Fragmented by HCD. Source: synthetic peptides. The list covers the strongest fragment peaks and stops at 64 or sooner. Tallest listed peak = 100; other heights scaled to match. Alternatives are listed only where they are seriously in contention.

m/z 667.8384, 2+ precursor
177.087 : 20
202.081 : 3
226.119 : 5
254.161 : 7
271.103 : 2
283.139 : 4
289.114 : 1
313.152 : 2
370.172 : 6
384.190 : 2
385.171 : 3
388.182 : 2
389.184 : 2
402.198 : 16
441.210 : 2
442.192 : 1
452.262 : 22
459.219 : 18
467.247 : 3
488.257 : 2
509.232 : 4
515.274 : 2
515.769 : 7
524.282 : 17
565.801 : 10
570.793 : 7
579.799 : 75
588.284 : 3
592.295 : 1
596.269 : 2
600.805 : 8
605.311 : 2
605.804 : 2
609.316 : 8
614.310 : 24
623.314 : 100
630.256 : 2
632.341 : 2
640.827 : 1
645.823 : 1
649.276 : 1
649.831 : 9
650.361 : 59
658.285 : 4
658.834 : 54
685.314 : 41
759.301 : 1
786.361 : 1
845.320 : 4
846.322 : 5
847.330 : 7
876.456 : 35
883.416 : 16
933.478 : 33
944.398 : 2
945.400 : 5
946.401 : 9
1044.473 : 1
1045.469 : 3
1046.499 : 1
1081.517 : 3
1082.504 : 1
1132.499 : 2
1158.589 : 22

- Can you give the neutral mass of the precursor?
  M = (m/z − 1.00728) × 2 = 1333.662 Da.

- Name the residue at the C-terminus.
  Alanine, A.

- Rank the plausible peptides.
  {"RPPTPTPEGPQSA": 0.99}

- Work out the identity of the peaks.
  623.314 is b12^2, 579.799 is b11^2, 650.361 is b6, 658.834 is precursor-18^2, 685.314 is y7, 876.456 is b8, 933.478 is b9, 614.310 is b12-18^2, 1158.589 is b11, 452.262 is b4, 177.087 is y2, 459.219 is y5, 883.416 is y9, 402.198 is y4, 254.161 is b2, 515.769 is b10^2, 570.793 is b11-18^2, 370.172 is int(GPQS), 226.119 is int(PQ), 509.232 is int(PEGPQ), 283.139 is int(GPQ), 1081.517 is y11, 467.247 is b9^2, 385.171 is y4-17, 441.210 is y5-18, 384.190 is y4-18, 313.152 is int(PQS), 596.269 is int(PEGPQS), 442.192 is y5-17, 786.361 is y8
Probably co-isolated: NSSVVSESDDVGH, 2+, precursor 666.29. Ions: 202.081 is b2, 289.114 is b3, 388.182 is b4, 845.320 is y8, 944.398 is y9